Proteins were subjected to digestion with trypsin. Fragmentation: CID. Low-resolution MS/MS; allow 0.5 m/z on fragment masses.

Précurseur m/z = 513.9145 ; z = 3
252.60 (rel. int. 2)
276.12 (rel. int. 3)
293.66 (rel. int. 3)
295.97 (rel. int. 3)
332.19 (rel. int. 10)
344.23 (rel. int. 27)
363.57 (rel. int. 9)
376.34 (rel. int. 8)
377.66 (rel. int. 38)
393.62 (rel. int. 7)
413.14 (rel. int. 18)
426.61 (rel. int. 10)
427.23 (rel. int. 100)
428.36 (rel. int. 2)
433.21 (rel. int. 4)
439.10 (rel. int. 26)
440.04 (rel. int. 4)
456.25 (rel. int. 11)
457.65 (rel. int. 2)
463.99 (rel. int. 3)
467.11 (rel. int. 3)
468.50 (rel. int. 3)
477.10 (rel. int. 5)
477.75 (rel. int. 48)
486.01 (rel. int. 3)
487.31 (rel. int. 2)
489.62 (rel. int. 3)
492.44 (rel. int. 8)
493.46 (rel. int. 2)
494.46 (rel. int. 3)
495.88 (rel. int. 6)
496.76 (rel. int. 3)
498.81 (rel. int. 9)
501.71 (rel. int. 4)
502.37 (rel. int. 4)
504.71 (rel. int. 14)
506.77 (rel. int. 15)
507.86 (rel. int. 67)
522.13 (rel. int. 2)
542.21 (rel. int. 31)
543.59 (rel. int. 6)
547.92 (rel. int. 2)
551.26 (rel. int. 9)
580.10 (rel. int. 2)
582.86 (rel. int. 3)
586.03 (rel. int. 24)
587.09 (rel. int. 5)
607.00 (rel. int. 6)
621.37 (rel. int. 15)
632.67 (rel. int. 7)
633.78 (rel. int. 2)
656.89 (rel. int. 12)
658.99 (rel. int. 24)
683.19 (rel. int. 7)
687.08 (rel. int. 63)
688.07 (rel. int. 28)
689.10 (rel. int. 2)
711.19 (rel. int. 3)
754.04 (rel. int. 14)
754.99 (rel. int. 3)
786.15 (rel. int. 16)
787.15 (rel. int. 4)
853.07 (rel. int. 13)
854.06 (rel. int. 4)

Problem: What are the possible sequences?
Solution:
1. [TMT6plex]-GC[Carbamidomethyl]C[Carbamidomethyl]FVTFYTR	almost certain

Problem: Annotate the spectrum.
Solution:
y5++ 344.23
b4++ 377.66
y6++ 393.62
b5++ 427.23
y3 439.10
y3 13C 440.04
y7++ 467.11
b6++ 477.75
precursor-H2O+++ 507.86
b7-H2O++ 542.21
b7++ 551.26
y4 586.03
y4 13C 587.09
b3 607.00
y5 687.08
y5 13C 688.07
b4 754.04
b4 13C 754.99
y6 786.15
y6 13C 787.15
b5 853.07
b5 13C 854.06

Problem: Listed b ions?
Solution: b3, b4, b5, b6 and b7.

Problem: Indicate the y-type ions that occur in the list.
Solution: y3, y4, y5, y6 and y7.

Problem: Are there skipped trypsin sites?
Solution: It has none.